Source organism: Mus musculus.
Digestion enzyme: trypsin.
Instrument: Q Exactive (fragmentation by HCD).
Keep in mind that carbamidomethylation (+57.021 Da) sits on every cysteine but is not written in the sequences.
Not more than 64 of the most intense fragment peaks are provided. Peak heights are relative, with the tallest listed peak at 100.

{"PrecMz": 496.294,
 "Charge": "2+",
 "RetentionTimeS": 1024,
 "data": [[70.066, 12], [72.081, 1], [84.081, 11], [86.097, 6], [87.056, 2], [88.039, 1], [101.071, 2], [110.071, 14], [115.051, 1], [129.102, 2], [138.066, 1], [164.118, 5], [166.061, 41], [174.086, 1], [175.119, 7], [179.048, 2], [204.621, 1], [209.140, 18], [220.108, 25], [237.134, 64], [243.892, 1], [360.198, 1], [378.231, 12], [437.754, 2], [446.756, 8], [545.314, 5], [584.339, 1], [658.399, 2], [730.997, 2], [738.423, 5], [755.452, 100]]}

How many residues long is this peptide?
Residue count: 7.

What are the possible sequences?
VHPLQK(gg)R (very high, 99%)

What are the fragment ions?
70.07 Imm-P | 72.08 Imm-V | 86.10 Imm-L/I | 101.07 Imm-Q | 110.07 Imm-H | 175.12 y1 | 209.14 a2 | 237.13 b2 | 378.23 y5^2+ | 446.76 y6^2+ | 545.31 y3 | 658.40 y4 | 738.42 y5-NH3 | 755.45 y5

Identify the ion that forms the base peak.
It is y5 at m/z 755.452: the last 5 residues (PLQKR), charge 1+.

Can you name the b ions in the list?
b2.